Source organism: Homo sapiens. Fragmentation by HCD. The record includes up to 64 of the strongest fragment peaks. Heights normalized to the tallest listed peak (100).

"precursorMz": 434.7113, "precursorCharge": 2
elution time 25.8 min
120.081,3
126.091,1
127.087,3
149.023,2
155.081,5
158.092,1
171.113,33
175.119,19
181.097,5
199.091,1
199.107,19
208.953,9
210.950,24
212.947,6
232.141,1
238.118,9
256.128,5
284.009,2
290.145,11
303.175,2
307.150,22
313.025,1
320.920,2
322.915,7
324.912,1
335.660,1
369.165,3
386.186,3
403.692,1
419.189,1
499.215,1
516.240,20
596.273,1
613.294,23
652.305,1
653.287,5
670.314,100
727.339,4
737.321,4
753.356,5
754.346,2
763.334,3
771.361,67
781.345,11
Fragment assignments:
- 127.087: internal GP-CO
- 155.081: internal GP
- 158.092: y_1-NH3
- 171.113: a_2
- 175.119: y_1
- 181.097: b_2-H2O
- 199.107: b_2
- 238.118: b_3-H2O
- 256.128: b_3
- 290.145: y_2
- 307.150: y_5++
- 335.660: y_6++
- 386.186: y_7++
- 419.189: y_3
- 499.215: y_4-NH3
- 516.240: y_4
- 613.294: y_5
- 652.305: y_6-H2O
- 653.287: y_6-NH3
- 670.314: y_6
- 753.356: y_7-H2O
- 771.361: y_7
Peptide: PTGPPEDR, 0.99
Modifications: none | Formula: C36H57N11O14 | Calculated monoisotopic mass: 867.4086 Da | Precursor mass error: -0.7 ppm | Intensity explained: 80% | Bond coverage: 7 of 7 | From protein: Aspartate-rich protein 1 (DRICH1, Q6PGQ1) | Species: Homo sapiens | Neutral mass: 867.408 Da